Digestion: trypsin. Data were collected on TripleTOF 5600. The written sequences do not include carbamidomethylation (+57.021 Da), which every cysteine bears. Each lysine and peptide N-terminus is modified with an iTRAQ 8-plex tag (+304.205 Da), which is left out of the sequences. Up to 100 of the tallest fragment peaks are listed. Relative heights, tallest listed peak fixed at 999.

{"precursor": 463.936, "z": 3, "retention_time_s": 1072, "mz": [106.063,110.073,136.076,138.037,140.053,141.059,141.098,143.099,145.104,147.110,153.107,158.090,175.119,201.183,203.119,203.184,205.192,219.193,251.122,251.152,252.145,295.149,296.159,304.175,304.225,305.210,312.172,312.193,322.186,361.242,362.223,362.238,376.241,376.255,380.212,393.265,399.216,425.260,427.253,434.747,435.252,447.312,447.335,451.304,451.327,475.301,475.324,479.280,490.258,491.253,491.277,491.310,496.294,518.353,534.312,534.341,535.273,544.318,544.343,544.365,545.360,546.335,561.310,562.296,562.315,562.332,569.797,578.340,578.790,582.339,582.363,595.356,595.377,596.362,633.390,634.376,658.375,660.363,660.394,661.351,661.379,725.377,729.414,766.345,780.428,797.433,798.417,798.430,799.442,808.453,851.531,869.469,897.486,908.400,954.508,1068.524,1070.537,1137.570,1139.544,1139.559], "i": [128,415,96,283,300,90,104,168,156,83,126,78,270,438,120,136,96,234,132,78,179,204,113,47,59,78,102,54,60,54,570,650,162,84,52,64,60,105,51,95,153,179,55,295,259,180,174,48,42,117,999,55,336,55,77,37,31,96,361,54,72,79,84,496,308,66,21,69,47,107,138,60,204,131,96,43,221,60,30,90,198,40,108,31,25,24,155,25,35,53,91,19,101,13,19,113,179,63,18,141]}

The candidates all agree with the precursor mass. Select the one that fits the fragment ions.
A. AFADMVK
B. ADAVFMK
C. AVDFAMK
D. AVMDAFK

Choose B, ADAVFMK.

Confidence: 0.99
Interpreted peaks: y1 = 451.33, y2 = 582.36, y3 = 729.41, b1 = 376.26, b2 = 491.28, b3 = 562.32, b4 = 661.38, b5 = 808.45, b3-H2O = 544.32, a3 = 534.31, a4 = 633.39, whole tag = 305.21